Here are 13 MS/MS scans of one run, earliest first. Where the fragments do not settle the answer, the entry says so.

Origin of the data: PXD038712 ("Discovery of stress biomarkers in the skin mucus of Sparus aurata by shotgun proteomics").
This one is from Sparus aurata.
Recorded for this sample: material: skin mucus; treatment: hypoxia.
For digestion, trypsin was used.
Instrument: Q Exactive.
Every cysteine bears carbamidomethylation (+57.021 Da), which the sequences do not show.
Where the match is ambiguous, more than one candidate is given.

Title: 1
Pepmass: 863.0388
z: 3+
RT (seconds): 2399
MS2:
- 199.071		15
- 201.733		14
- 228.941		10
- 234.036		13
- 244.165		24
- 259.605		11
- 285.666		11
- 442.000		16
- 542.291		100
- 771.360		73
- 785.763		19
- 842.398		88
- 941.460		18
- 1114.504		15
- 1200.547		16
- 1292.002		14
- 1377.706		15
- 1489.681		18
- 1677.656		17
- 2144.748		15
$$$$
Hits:
#1 SSSRN[+0.9840]STSESFSESGDVAGGDPNSPK [uncertain, 55%]
Fragment annotation: y2 (244.165) | y5 (542.291) | y8 (771.360) | y9 (842.398) | y10 (941.460) | y13 (1200.547)

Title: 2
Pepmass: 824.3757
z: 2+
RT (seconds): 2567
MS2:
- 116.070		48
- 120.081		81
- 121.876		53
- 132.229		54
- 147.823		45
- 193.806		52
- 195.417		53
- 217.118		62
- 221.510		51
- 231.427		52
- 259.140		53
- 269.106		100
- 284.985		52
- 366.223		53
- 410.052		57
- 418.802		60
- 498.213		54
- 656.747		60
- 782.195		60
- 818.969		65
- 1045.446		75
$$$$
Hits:
#1 MHTQPSDTFQ[+0.9840]TRTP [uncertain, 50%]
Fragment annotation: y1 (116.070) | Imm-F (120.081) | y2 (217.118) | b2 (269.106) | b4 (498.213) | b9 (1045.446)

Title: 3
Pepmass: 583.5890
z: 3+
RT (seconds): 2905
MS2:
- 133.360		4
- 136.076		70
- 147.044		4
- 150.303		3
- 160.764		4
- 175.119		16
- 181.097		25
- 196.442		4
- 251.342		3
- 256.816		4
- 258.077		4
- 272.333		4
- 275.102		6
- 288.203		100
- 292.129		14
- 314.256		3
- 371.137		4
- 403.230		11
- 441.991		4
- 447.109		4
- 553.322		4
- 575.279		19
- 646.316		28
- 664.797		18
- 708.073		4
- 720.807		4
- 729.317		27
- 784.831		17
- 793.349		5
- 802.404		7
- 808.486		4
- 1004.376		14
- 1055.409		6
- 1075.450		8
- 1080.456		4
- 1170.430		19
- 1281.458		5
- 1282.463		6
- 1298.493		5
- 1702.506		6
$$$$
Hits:
#1 YQEMQSSAGVAGDDLR + a sodium ion in place of a proton (+21.982 Da) (site open) [probable, 90%]
Fragment annotation: Imm-Y (136.076) | y1 (175.119) | b2-NH3 (275.102) | y2 (288.203) | b2 (292.129) | y3 (403.230) | y5 (575.279) | y6 (646.316) | y14-NH3^2 (720.807) | y14^2 (729.317) | y15-NH3^2 (784.831) | y15^2 (793.349) | y8 (802.404) | b9 (1004.376)

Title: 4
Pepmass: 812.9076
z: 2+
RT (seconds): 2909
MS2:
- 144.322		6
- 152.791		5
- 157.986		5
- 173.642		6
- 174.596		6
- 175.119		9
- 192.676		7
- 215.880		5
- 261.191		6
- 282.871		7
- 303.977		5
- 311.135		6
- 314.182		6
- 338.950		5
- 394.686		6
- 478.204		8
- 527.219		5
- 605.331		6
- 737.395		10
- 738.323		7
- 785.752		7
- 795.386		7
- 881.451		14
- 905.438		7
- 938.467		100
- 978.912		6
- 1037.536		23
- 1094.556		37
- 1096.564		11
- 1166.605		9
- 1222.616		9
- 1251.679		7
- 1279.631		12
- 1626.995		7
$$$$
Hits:
#1 RSTGGAGVGGSSFSIQR with an M+1 precursor [probable, 90%]
Fragment annotation: y1 (175.119) | y6 (737.395) | y8 (881.451) | y9 (938.467) | y10 (1037.536) | y11 (1094.556) | y13 (1222.616) | y14 (1279.631)

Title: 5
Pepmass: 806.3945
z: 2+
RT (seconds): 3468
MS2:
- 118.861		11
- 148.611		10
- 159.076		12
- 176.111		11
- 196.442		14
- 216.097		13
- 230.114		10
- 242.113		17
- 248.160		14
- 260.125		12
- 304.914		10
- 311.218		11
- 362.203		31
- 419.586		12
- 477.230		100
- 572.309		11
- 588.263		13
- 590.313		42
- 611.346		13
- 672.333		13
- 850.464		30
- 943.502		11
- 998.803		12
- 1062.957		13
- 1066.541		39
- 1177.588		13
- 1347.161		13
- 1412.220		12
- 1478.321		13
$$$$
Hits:
#1 GTTGTQSEFIIN[+0.9840]NTK [probable, 85%]
#2 GTTGTQSEFIINN[+0.9840]TK [outside chance, 10%]
Too few site-determining ions to place the modification firmly.
Fragment annotation for the first candidate: b2 (159.076) | QS internal (216.097) | TQ internal (230.114) | b3-H2O (242.113) | y2 (248.160) | b3 (260.125) | y3 (362.203) | y4 (477.230) | y5-H2O (572.309) | y5 (590.313) | y7 (850.464) | y9 (1066.541)

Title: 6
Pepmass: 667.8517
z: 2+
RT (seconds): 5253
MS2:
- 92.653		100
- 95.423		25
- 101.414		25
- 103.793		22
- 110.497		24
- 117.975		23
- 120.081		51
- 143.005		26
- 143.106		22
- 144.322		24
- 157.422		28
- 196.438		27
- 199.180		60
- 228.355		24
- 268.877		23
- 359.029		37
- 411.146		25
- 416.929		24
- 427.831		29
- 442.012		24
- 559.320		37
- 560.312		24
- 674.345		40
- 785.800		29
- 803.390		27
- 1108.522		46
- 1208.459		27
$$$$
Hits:
#1 LISAFEN[+0.9840]GDIVR [probable, 85%]
Fragment annotation: Imm-F (120.081) | a2 (199.180) | y5 (559.320) | y6 (674.345) | y7 (803.390) | y10 (1108.522)

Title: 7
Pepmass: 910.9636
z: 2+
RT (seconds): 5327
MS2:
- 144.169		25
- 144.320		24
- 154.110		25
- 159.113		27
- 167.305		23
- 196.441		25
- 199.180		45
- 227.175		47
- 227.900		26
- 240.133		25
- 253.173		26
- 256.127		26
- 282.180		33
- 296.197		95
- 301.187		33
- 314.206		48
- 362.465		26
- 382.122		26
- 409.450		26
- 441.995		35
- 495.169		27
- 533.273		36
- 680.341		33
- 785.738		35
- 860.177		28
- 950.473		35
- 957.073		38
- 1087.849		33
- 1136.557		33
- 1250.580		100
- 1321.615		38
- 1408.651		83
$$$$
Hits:
#1 ILSVSAN[+0.9840]GQAAQFTMGPK [probable, 95%]
Fragment annotation: a2 (199.180) | b2 (227.175) | b3-H2O (296.197) | y3 (301.187) | b3 (314.206) | y5 (533.273) | y6 (680.341) | y9 (950.473) | y12 (1250.580) | y13 (1321.615) | y14 (1408.651)

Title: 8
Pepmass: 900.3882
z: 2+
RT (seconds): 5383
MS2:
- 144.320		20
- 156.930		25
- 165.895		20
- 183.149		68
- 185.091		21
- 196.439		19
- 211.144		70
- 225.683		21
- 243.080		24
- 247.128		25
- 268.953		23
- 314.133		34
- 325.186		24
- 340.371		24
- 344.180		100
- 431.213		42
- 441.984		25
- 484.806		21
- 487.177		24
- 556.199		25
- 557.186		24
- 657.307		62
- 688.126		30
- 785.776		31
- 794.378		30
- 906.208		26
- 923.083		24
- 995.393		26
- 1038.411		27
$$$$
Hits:
#1 QGDDASPVQNMPESPID [probable, 90%]
Fragment annotation: y2 (247.128) | PES internal (314.133) | PVQ internal (325.186) | y3 (344.180) | y4 (431.213) | b5 (487.177) | b6-H2O (556.199) | b6-NH3 (557.186) | y6 (657.307)

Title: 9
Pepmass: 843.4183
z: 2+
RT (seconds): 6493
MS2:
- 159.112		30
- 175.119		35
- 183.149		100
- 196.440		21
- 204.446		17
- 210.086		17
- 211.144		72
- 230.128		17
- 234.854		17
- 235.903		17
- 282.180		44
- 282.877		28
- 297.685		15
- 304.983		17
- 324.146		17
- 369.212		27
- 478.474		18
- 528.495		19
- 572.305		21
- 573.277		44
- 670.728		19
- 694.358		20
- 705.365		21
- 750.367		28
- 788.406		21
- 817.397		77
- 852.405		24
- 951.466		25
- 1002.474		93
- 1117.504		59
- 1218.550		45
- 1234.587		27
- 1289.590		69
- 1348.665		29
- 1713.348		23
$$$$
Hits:
#1 SVPIATN[+0.9840]GQPFPWDR [secure, 99%]
Fragment annotation: a2 (159.112) | y1 (175.119) | PI-CO internal (183.149) | PI internal (211.144) | PIA internal (282.180) | y4 (573.277) | y13^2 (750.367) | y6 (817.397) | b9-NH3 (852.405) | y8 (1002.474) | y9 (1117.504) | y10 (1218.550) | y11 (1289.590)

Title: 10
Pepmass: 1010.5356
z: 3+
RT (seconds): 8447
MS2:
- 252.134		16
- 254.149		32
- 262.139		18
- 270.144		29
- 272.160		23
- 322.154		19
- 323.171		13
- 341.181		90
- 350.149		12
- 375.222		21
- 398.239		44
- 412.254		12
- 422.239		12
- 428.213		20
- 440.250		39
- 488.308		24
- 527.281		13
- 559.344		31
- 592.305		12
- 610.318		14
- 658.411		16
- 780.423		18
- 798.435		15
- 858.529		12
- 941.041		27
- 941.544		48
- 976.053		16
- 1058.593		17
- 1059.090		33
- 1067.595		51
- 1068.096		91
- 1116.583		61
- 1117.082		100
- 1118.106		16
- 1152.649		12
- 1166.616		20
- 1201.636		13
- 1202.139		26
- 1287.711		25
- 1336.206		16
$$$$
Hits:
#1 GLTSPTAAVPSS[+79.9663]PVDRGQVSAITVVALLDK [favoured, 70%]
#2 GLTSPTAAVPSSPVDRGQVS[+79.9663]AITVVALLDK [outside chance, 10%]
#3 GLTSPTAAVPS[+79.9663]SPVDRGQVSAITVVALLDK [outside chance, 10%]
Too few site-determining ions to place the modification firmly.
Fragment annotation for the first candidate: PTA-H2O internal (252.134) | b3-H2O (254.149) | y2 (262.139) | PTA internal (270.144) | b3 (272.160) | b4-H2O (341.181) | y3 (375.222) | PTAAV internal (440.250) | y4 (488.308) | y5 (559.344) | b7-H2O (610.318) | y6 (658.411) | b9-H2O (780.423) | b9 (798.435) | y8 (858.529) | y18^2 (941.041) | y18^2 isotope (941.544) | y21-H3PO4^2 (1067.595) | y21-H3PO4^2 isotope (1068.096) | y21^2 (1116.583) | y21^2 isotope (1117.082) | y23-H3PO4^2 (1152.649) | y23^2 (1201.636) | y23^2 isotope (1202.139) | y26^2 (1336.206)

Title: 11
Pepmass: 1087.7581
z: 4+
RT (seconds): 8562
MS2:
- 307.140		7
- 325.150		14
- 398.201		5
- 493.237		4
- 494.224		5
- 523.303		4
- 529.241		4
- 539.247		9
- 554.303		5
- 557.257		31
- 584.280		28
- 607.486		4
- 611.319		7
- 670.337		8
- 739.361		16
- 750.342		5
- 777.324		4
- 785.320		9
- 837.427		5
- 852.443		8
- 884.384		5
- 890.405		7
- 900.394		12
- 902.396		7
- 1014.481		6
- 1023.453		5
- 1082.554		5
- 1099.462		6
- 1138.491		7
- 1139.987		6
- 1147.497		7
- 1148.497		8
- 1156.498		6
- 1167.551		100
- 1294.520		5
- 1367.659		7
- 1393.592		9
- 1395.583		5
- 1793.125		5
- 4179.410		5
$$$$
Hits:
#1 QSRN[+0.9840]WEVLDDLQHPDMCSVPGSTVDLSIPGICEGYLMK [uncertain, 45%]
#2 QSR[+0.9840]NWEVLDDLQHPDMCSVPGSTVDLSIPGICEGYLMK [outside chance, 15%]
Too few site-determining ions to place the modification firmly.
Fragment annotation for the first candidate: y4 (554.303) | PGSTVD internal (557.257) | y10^2 (584.280) | y5 (611.319) | b6-NH3 (785.320) | b7-NH3 (884.384) | y7 (900.394) | b8 (1014.481) | b27^3 (1023.453) | b19-H2O^2 (1147.497) | b19^2 (1156.498) | y10 (1167.551) | y12 (1367.659)

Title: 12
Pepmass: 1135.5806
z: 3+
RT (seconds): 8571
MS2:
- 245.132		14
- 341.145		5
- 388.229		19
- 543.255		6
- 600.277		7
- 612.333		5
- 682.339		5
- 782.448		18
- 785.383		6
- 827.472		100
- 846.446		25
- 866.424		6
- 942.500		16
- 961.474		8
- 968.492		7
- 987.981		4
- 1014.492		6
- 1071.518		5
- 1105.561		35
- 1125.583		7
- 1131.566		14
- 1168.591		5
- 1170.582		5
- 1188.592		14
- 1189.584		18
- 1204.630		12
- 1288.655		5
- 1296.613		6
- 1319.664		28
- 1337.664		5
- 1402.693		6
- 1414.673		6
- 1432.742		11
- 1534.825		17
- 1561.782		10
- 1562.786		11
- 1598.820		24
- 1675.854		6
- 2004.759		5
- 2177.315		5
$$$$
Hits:
#1 SKPQDLLDAYGPPSNFLEIDVYDPQTIGVGR [probable, 90%]
Fragment annotation: PQD internal (341.145) | y4 (388.229) | PPSNF internal (543.255) | PQDLLD internal (682.339) | y8 (827.472) | y9 (942.500) | y10 (1105.561) | b10 (1131.566) | b11-H2O (1170.582) | b11 (1188.592) | y11 (1204.630) | y12 (1319.664) | y13 (1432.742) | y14 (1561.782) | y14 isotope (1562.786)

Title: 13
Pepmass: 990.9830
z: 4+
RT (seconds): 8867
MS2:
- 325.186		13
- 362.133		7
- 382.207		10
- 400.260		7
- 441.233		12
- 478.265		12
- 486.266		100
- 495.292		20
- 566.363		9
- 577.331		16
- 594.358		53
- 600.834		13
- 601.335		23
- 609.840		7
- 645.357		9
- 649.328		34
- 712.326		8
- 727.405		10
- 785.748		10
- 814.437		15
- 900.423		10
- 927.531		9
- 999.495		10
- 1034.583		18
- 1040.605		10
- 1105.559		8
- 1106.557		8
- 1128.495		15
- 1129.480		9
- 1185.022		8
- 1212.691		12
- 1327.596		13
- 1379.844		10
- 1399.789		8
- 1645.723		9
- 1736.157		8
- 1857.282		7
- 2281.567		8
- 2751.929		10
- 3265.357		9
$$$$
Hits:
#1 NPLGLVPTLETTAGEVIYESPITCDYLDEVYPQNK with a sodium ion in place of a proton (+21.982 Da); the site is not settled [uncertain, 40%]
Fragment annotation: b3 (325.186) | b4 (382.207) | PTLE internal (441.233) | b5-NH3 (478.265) | y4 (486.266) | b5 (495.292) | a6 (566.363) | b6-NH3 (577.331) | b6 (594.358) | y5 (649.328) | b10 (1034.583) | y9 (1105.559) | y9 isotope (1106.557) | y18^2 (1128.495) | y19^2 (1185.022) | y22^2 (1327.596)